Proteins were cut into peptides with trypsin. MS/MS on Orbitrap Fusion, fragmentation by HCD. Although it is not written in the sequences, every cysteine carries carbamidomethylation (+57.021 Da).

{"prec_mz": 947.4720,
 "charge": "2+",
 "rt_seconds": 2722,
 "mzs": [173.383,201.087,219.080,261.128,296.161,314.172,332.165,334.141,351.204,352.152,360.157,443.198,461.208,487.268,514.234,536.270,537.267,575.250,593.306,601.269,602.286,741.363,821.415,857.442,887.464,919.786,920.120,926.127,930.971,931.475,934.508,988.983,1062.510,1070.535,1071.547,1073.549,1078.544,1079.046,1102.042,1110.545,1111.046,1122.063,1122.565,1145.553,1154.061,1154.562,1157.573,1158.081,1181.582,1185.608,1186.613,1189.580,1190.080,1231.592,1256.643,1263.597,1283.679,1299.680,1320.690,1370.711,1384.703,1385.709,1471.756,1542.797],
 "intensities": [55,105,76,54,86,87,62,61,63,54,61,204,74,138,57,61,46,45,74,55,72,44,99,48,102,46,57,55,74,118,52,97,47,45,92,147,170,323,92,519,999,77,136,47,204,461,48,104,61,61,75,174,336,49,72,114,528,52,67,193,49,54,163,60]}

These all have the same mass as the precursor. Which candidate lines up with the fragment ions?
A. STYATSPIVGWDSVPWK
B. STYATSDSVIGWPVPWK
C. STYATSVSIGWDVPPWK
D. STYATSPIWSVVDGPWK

Choice D, STYATSPIWSVVDGPWK.

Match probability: 99%
Peaks accounted for:
1283.679 y(11)
1370.711 y(12)
1471.756 y(13)
1073.549 y(9)
487.268 y(4)
887.464 y(8)
821.415 b(8)
314.172 int VVD
1186.613 y(10)
602.286 y(5)
334.141 b(3)-H2O
1542.797 y(14)
352.152 b(3)
537.267 y(9)^2